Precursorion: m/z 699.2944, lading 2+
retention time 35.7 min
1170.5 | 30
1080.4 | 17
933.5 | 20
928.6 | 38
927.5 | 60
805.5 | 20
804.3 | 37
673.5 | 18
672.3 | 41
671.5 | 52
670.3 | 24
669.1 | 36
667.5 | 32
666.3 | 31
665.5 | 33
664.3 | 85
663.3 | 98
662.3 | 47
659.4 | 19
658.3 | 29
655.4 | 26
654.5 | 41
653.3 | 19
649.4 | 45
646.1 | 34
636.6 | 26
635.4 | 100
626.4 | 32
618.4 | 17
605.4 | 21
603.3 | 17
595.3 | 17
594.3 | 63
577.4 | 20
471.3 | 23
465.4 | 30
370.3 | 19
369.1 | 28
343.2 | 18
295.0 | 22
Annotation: 465.4 is y4+; 594.3 is y5+; 927.5 is y8+; 1170.5 is y9+; 635.4 is y10++; 471.3 is b4+; 804.3 is b7+; 933.5 is b8+; 1080.4 is b9+; 595.3 is y5+ M+1; 805.5 is b7+ M+1; 928.6 is y8+ M+1
Peptide call: GAVY(ph)SM(ox)VEFNGK (confidence 0.99)
Formula: C58H89N14O22PS | Share of listed intensity explained: 33% | Bonds covered: 6 of 11 | Organism: Homo sapiens | Measured neutral mass: 1396.574 Da | Residues the ladder does not order: G1-A2, S5-V7, N10-K12

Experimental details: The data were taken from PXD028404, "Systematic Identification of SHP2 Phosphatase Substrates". In terms of species, the sample is from Homo sapiens. Sample conditions: strain: HEK293 SHP2 knockout; material: cells; genotype: wild-type SHP2; treatment: EGF; extract: global, PT66 phosphotyrosine antibody and PolyMAC enrichment. Peptides were generated by digestion with trypsin. MS instrument: LTQ Orbitrap Velos | fragmentation: CID. The fragment scans are low resolution (about ±0.5 m/z).